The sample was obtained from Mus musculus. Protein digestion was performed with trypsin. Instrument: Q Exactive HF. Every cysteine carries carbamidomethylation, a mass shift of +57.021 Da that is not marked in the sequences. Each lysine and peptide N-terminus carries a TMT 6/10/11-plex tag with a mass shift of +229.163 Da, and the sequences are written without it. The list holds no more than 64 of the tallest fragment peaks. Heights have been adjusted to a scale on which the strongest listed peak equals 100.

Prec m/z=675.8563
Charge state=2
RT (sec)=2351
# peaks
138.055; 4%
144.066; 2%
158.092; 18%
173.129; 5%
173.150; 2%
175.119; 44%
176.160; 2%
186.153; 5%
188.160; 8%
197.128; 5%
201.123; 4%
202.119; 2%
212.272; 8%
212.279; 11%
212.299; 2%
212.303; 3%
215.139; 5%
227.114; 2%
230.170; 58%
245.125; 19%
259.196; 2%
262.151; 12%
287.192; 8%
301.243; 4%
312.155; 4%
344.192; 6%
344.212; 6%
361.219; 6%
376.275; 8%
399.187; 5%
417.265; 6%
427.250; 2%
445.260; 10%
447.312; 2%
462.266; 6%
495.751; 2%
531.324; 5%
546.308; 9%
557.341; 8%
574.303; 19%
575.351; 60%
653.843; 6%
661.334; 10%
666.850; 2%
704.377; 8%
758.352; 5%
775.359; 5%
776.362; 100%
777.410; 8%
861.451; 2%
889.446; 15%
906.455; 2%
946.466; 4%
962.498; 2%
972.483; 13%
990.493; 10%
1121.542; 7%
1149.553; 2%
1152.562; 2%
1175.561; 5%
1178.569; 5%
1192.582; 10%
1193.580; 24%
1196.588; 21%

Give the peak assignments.
y1+ +R = 175.119, y2+ +S = 262.151, y3+ +V = 361.219, y4+ +T = 462.266, y5+ +L = 575.351, y7+ +SD = 777.410, y8+ +E = 906.455, b1+ +G = 287.192, b2+ +G = 344.212, b3+ +T = 445.260, b4+ +E = 574.303, b5+ +S = 661.334, b6+ +D = 776.362, b7+ +L = 889.446, b8+ +T = 990.493, y1-NH3+ = 158.092, y2-NH3+ = 245.125, y3-NH3+ = 344.192, y5-H2O+ = 557.341, b3-H2O+ = 427.250, b6-H2O+ = 758.352, b8-H2O+ = 972.483, a1+ = 259.196, a3+ = 417.265, a4+ = 546.308, a7+ = 861.451, a8+ = 962.498, precursor-H2O++ = 666.850, int. TV-CO = 173.129, int. LT-H2O = 197.128, int. TV = 201.123, int. LT = 215.139, whole tag = 230.170

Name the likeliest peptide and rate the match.
GGTESDLTVSR
Match confidence: 99%